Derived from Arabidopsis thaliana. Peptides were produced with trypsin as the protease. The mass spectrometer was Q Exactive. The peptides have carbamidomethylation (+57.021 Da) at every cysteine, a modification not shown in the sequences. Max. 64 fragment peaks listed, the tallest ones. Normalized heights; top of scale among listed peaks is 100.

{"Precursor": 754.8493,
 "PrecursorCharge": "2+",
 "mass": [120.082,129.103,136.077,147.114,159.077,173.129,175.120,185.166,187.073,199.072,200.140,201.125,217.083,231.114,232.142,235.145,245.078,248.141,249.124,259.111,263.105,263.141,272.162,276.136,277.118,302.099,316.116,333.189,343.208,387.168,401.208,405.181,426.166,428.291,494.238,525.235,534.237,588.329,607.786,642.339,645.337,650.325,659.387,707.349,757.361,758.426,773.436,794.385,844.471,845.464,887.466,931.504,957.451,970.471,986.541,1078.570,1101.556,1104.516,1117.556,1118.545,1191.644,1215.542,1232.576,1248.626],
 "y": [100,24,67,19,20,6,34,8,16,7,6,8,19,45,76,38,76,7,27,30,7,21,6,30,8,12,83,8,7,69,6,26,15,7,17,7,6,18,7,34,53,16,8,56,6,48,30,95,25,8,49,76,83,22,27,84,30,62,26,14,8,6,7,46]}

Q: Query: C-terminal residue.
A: Arginine, written R.

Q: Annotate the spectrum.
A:
mz,ion
120.082,imm F
136.077,imm Y
175.120,y1
232.142,y2
248.141,int FQ-CO
249.124,a2
259.111,b2-H2O
263.105,int FD
276.136,int FQ
277.118,b2
387.168,b3-H2O
405.181,b3
494.238,y4
534.237,b4-H2O
607.786,y11-H2O^2
650.325,y6
707.349,y7
794.385,y8
957.451,y9
1104.516,y10
1215.542,y11-NH3
1232.576,y11

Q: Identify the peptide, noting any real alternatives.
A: EFQFYSGGVFDGR
How sure: 99%
Next best: n/a